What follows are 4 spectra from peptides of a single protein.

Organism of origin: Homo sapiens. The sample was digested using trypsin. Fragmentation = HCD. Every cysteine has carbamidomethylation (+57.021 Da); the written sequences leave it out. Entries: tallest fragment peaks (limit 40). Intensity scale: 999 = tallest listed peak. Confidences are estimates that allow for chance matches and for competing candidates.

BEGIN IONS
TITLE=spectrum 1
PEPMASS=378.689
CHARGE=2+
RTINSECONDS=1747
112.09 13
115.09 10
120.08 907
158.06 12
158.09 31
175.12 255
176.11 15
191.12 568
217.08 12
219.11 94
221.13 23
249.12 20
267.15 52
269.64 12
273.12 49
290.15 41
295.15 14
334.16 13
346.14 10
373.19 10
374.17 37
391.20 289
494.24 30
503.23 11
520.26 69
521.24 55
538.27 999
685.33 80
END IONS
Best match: AFFTDR - confident, 99%
Peaks accounted for: 112.09 (R-NH3 immonium), 120.08 (F immonium), 158.09 (y1-NH3), 175.12 (y1), 191.12 (a2), 217.08 (int(TD)), 219.11 (b2), 221.13 (int(FT-CO)), 249.12 (int(FT)), 267.15 (int(FF-CO)), 269.64 (y4^2+), 273.12 (y2-NH3), 290.15 (y2), 295.15 (int(FF)), 334.16 (y5-H2O^2+), 373.19 (y3-H2O), 374.17 (y3-NH3), 391.20 (y3), 520.26 (y4-H2O), 521.24 (y4-NH3), 538.27 (y4), 685.33 (y5)

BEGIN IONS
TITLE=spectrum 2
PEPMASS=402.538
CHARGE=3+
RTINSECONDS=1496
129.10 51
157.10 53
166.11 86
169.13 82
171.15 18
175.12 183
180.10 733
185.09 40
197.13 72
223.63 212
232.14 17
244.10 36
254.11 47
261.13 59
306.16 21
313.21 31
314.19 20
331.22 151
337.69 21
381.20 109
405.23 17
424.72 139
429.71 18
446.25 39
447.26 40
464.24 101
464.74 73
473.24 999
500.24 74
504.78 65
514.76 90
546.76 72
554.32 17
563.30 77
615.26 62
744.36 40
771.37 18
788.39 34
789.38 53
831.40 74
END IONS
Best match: IM(+15.99)PSSLDDRR - confident, 99%
Peaks accounted for: 157.10 (int(PS-CO)), 166.11 (y2^2+), 175.12 (y1), 185.09 (int(PS)), 197.13 (b2-CH4SO), 223.63 (y3^2+), 261.13 (b2), 313.21 (y2-H2O), 314.19 (y2-NH3), 331.22 (y2), 337.69 (y5^2+), 381.20 (y6^2+), 424.72 (y7^2+), 446.25 (y3), 464.24 (y8-H2O^2+), 464.74 (y8-NH3^2+), 473.24 (y8^2+), 500.24 (int(PSSLD)), 514.76 (y9-CH4SO^2+), 546.76 (y9^2+), 615.26 (int(PSSLDD)), 744.36 (y6-NH3), 831.40 (y7-NH3)

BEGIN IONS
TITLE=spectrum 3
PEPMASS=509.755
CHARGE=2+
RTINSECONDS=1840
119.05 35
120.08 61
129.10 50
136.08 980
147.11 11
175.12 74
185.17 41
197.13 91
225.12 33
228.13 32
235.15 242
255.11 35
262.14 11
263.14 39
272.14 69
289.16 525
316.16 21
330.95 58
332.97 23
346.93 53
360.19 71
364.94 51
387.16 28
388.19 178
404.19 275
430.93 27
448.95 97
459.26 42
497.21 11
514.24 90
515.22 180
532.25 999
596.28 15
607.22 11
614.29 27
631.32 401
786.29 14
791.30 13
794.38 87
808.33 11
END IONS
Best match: (-17.03)-QLYVQDNR - confident, 99%
Peaks accounted for: 136.08 (Y immonium), 175.12 (y1), 197.13 (a2), 225.12 (b2), 228.13 (int(VQ)), 235.15 (int(YV-CO)), 263.14 (int(YV)), 272.14 (y2-NH3), 289.16 (y2), 316.16 (y5^2+), 360.19 (a3), 387.16 (y3-NH3), 388.19 (b3), 404.19 (y3), 514.24 (y4-H2O), 515.22 (y4-NH3), 532.25 (y4), 614.29 (y5-NH3), 631.32 (y5), 794.38 (y6)

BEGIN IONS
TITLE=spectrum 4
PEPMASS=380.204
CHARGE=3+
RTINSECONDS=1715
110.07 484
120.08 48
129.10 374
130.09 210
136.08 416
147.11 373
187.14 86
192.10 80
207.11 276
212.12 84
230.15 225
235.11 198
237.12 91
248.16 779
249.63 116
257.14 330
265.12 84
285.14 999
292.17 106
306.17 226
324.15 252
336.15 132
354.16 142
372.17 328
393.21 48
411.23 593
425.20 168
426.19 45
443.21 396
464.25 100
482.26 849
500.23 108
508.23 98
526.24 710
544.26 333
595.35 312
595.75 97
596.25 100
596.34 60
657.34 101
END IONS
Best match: HFSATLAYTK - confident, 99%
Peaks accounted for: 110.07 (H immonium), 120.08 (F immonium), 129.10 (y1-H2O), 130.09 (y1-NH3), 136.08 (Y immonium), 147.11 (y1), 207.11 (int(FS-CO)), 230.15 (y2-H2O), 235.11 (int(FS)), 237.12 (int(YT-CO)), 248.16 (y2), 257.14 (a2), 265.12 (int(YT)), 285.14 (b2), 354.16 (b3-H2O), 372.17 (b3), 393.21 (y3-H2O), 411.23 (y3), 425.20 (b4-H2O), 443.21 (b4), 464.25 (y4-H2O), 482.26 (y4), 526.24 (b5-H2O), 544.26 (b5), 595.35 (y5), 657.34 (b6)

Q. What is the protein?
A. Dedicator of cytokinesis protein 1 (DOCK1, Q14185).